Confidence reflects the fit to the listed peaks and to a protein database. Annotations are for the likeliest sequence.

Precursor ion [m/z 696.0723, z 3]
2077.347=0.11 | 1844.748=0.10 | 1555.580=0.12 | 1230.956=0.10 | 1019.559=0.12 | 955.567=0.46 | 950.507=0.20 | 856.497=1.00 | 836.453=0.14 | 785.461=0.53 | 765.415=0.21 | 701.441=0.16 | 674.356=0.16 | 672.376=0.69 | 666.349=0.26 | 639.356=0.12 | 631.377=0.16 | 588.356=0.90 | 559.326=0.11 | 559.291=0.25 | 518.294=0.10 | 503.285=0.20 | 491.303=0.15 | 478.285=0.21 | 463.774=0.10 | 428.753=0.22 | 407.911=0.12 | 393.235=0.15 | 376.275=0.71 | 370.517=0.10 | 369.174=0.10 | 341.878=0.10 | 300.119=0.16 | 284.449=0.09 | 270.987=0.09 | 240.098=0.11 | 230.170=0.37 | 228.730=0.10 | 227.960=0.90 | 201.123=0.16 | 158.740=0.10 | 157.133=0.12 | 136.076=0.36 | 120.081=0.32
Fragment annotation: int. IS 201.12, tag ion 230.17, y1 376.28, y2 491.30, b3 559.29, y3 588.36, b4 672.38, y4 701.44, b5 785.46, b6 856.50, b7 955.57
Proposed sequence: [TMT6plex]-VDDIIAVISTELPDK[TMT6plex], probability 99%
Formula: C88[13C]8H162N18[15N]2O30
Calculated monoisotopic mass: 2085.1975 Da
Precursor mass error: -1.2 ppm
Matched intensity: 49%
Source protein: CIN85 and CD2AP related, isoform J (cindr, A0A0B4KI34)
Species: Drosophila melanogaster
Precursor neutral mass: 2085.195 Da
Order taken from the database: V1-D3, I8-E11

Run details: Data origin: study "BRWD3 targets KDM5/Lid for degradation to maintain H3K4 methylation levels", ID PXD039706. The sample was taken from Drosophila melanogaster. Sample details: material: embryos; time: 18-24 h after egg laying; extract: anti-HA immunoprecipitation; mixed conditions: BRWD3-HA IP and Oregon-R control IP, 3 replicates each. Protein digestion was performed with trypsin. Fragmentation was carried out by HCD, with Orbitrap Fusion as the instrument.